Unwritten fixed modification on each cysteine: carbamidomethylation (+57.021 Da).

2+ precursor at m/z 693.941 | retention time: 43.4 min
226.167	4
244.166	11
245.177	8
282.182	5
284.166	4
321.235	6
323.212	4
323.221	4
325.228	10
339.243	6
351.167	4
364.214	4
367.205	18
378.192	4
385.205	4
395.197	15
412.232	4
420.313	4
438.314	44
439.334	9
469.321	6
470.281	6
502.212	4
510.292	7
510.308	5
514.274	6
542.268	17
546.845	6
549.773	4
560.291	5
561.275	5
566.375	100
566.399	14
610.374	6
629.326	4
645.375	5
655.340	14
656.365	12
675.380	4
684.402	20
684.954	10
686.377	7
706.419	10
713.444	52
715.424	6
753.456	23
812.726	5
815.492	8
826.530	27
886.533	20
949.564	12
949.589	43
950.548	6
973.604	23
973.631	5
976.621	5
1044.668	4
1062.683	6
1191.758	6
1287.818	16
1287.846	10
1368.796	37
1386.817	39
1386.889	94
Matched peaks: 325.228 (b3+), 438.314 (b4+), 949.564 (y7+), 1287.818 (y10+)
First choice: VKPLYIRVSRR (prob. 0.80)

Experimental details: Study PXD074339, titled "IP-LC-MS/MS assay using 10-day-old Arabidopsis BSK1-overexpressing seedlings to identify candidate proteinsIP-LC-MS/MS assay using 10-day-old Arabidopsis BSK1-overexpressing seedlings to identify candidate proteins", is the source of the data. This sample is of Arabidopsis thaliana origin. Proteins were subjected to digestion with trypsin. Which instrument and fragmentation? timsTOF Pro and CID.